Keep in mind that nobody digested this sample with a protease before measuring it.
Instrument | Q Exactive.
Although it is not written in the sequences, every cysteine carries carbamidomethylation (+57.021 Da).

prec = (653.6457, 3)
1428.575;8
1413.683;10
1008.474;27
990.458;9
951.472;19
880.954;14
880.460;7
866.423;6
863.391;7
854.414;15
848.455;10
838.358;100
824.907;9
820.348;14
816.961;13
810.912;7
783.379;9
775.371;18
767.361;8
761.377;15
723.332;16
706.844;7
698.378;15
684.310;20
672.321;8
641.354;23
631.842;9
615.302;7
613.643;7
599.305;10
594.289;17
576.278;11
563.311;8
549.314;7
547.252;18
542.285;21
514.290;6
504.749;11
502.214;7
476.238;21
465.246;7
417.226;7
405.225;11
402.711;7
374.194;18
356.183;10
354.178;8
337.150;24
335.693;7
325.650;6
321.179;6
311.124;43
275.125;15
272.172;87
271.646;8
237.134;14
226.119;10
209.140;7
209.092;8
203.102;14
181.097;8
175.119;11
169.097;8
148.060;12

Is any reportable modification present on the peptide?
Yes, the peptide carries cyclisation to pyroglutamate on the N-terminus.

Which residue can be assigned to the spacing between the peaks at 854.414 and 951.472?
It works out to 97.058, which fits proline (P) (residue mass 97.053).

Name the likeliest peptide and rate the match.
(pyro)-QPQKEEDLGPAVHHVYE
Confidence in the match: 0.99

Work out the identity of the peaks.
148.060: y1; 169.097: int PA; 181.097: a2; 209.092: b2; 209.140: int VH-CO; 226.119: int PQ; 237.134: int VH; 275.125: int HH; 311.124: y2; 337.150: b3; 374.194: int VHH; 405.225: int PAVH; 465.246: b4; 476.238: y8++; 502.214: int KEED; 504.749: y9++; 542.285: int PAVHH; 547.252: y4; 576.278: b5-H2O; 594.289: b5; 641.354: int PAVHHV; 684.310: y5; 706.844: b13++; 723.332: b6; 775.371: b14++; 783.379: y6; 820.348: b7-H2O; 824.907: b15++; 838.358: b7; 854.414: y7; 951.472: y8; 990.458: b9-H2O

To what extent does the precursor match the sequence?
Theoretical m/z 653.6463; mass error -0.9 ppm.

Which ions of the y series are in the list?
y1, y2, y4, y5, y6, y7, y8 and y9.